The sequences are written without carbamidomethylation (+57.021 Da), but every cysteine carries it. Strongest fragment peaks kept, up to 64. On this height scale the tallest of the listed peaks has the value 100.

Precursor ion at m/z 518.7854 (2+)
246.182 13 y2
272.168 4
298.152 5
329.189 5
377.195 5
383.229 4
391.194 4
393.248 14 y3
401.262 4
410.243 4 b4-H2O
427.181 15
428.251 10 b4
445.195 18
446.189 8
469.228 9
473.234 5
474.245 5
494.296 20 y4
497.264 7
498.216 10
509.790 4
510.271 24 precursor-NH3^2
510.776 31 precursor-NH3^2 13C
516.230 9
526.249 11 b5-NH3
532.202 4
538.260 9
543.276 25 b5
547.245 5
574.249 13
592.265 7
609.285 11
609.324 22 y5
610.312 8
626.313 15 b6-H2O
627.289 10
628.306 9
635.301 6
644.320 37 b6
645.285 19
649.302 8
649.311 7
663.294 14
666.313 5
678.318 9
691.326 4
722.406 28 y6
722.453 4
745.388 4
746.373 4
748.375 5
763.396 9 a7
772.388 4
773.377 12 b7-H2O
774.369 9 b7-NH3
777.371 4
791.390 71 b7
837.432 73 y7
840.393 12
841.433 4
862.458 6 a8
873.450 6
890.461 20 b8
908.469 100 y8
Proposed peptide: KADIDTFVK, high
Calculated mass: 1035.5601 Da
Mass error: -3.7 ppm
Bonds covered: 8 of 8
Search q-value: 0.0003

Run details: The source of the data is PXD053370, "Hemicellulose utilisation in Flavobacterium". The biological source of the sample is Flavobacterium sp. F52. Recorded for this sample: strain: DSM2064 (UW101); material: whole cells; medium: minimal A medium with xyloglucan. Cleavage enzyme: trypsin. The data come from Orbitrap Fusion.